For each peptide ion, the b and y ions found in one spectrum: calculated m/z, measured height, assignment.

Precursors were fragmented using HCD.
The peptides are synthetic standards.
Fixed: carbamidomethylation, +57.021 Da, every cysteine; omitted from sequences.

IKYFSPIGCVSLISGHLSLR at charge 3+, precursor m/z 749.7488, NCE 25
175.119	49	y1+
242.186	367	b2+
375.235	45	y3+
385.219	63	y7++
405.250	143	b3+
488.319	51	y4+
639.350	63	b5+
682.399	127	y6+
699.880	118	y13++
769.432	340	y7+
783.423	40	b14++
804.948	497	y15++
848.464	355	y16++
849.487	223	b7+
882.516	222	y8+
921.998	296	y17++
1003.530	999	y18++
1082.632	93	y10+

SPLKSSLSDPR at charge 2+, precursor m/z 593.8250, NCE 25
175.119	39	y1+
185.092	11	b2+
272.172	999	y2+
298.176	24	b3+
426.271	44	b4+
445.241	9	y8++
501.783	7	y9++
513.303	13	b5+
587.315	9	y5+
600.335	9	b6+
674.347	39	y6+
713.419	24	b7+
761.379	77	y7+
800.451	9	b8+
889.474	14	y8+
915.478	699	b9+

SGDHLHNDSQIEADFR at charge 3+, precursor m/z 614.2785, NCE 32
145.061	29	b2+
175.119	82	y1+
260.088	23	b3+
322.187	999	y2+
324.148	61	b6++
375.693	12	y6++
381.170	114	b7++
397.147	71	b4+
437.214	75	y3+
438.683	445	b8++
482.199	269	b9++
508.251	240	y4+
510.231	99	b5+
546.229	344	b10++
602.771	41	b11++
637.294	619	y5+
647.290	143	b6+
666.302	20	y11++
667.292	32	b12++
750.378	388	y6+
761.333	47	b7+
848.887	6	y14++
876.359	62	b8+
878.437	67	y7+
963.391	77	b9+
965.469	72	y8+
1080.496	26	y9+
1091.450	89	b10+
1194.539	13	y10+
1204.534	6	b11+
1331.597	4	y11+

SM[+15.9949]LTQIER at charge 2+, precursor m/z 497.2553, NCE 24
175.119	121	y1+
235.075	742	b2+
304.162	127	y2+
348.159	263	b3+
380.222	24	y6++
417.246	142	y3+
449.206	71	b4+
453.739	127	y7++
545.304	223	y4+
577.265	35	b5+
646.352	650	y5+
690.349	26	b6+
759.436	999	y6+

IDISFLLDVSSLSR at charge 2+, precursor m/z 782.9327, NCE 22
175.119	38	y1+
229.118	98	b2+
262.151	103	y2+
342.202	144	b3+
429.234	285	b4+
462.267	132	y4+
549.299	228	y5+
576.303	477	b5+
648.367	148	y6+
668.877	537	y12++
689.387	312	b6+
726.391	44	y13++
763.394	572	y7+
802.471	155	b7+
876.479	744	y8+
917.498	60	b8+
989.563	999	y9+
1016.566	43	b9+
1136.631	397	y10+
1223.663	395	y11+